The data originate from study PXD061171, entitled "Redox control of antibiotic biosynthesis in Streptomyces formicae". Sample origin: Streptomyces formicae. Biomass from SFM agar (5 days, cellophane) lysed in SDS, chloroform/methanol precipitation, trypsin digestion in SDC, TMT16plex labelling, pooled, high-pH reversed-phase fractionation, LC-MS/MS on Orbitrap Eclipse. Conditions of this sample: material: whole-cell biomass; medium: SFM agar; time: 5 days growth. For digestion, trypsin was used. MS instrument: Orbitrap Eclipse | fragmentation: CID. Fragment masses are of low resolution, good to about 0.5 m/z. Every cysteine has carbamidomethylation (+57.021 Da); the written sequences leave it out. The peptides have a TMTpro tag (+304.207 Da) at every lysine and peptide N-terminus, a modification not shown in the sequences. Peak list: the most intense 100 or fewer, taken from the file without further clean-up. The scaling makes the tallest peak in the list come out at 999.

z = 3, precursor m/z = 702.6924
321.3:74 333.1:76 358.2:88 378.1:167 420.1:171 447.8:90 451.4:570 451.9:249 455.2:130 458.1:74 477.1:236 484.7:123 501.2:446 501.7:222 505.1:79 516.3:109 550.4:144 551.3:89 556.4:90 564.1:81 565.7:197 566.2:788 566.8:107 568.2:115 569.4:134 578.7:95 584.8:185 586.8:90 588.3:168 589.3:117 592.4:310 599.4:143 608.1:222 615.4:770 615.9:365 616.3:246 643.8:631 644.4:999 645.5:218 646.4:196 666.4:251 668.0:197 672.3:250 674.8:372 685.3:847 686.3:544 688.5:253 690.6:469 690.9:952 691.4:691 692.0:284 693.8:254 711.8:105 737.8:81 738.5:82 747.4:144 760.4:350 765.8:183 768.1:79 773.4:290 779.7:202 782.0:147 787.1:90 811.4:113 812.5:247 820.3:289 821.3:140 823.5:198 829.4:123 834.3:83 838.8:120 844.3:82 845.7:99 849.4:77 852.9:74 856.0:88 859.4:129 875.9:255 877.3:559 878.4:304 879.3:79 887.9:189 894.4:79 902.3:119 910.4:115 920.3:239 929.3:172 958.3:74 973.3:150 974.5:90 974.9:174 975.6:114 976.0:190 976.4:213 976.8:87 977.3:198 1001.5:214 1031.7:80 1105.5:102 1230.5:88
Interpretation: GNPTVEVEVGLDDGSTGR (fairly high)
Modifications: only the fixed ones; Monoisotopic mass: 2105.0561 Da; Mass error: -0.4 ppm; Share of listed intensity explained: 22%; Protein match: Enolase (eno, A0ABY3WSE9); Protein positions: 17-34; Taxon: Streptomyces formicae
Fragment matches:
333.1 y3
420.1 y4
477.1 y5
820.3 y8
877.3 y9
976.4 y10
1105.5 y11
773.4 b5
1001.5 b7
615.4 b9 2+
643.8 b10 2+
958.3 y10-H2O
458.1 b2-H2O
691.4 b11-H2O 2+
821.3 y8 isotope
878.4 y9 isotope